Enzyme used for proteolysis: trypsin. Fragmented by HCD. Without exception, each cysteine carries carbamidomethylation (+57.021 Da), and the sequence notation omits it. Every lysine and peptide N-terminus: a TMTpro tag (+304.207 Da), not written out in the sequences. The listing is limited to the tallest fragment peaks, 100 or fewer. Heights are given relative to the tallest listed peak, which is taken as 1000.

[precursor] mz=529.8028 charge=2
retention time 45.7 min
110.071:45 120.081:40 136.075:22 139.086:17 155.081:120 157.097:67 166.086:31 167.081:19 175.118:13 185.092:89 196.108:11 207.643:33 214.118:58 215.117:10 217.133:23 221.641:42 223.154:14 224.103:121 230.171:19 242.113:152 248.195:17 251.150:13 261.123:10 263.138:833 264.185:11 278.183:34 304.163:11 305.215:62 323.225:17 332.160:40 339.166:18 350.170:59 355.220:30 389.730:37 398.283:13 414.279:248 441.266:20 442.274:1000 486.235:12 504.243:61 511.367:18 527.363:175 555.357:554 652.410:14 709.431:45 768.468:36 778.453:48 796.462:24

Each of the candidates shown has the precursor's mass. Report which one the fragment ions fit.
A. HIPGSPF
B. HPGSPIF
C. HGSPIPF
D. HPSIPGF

The answer is HIPGSPF, option A.

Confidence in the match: 0.99
Peak identities: {"166.086": "y1", "263.138": "y2", "350.170": "y3", "504.243": "y5", "442.274": "b1", "555.357": "b2", "652.410": "b3", "709.431": "b4", "355.220": "b4²⁺", "796.462": "b5", "332.160": "y3-H2O", "486.235": "y5-H2O", "778.453": "b5-H2O", "389.730": "b5-H2O²⁺", "414.279": "a1", "527.363": "a2", "768.468": "a5", "155.081": "int. PG", "157.097": "int. SP-CO", "167.081": "int. SP-H2O", "185.092": "int. SP", "224.103": "int. PGS-H2O", "242.113": "int. PGS", "339.166": "int. PGSP", "110.071": "immonium H", "120.081": "immonium F", "305.215": "whole tag"}